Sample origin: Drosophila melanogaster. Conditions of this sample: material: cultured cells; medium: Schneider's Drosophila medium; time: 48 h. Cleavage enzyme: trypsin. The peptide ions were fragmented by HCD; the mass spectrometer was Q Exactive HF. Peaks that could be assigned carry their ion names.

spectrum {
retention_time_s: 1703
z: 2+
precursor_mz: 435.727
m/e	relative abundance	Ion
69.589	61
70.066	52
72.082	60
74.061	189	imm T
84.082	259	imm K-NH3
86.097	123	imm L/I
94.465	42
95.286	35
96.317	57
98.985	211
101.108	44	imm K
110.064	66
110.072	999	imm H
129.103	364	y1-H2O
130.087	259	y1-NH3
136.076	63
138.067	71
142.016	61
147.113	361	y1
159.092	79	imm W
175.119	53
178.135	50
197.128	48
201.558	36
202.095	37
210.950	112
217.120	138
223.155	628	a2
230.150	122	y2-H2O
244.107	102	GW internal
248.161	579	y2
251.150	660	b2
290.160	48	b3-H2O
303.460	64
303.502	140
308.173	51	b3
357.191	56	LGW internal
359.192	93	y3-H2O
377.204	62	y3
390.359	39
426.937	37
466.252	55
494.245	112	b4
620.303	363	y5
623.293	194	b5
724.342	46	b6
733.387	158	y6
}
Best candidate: HLGWETK (almost certain, 99%)
Explained intensity: 79% | Cleavages seen: 6 of 6 | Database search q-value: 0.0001 | Order not shown by the fragments: none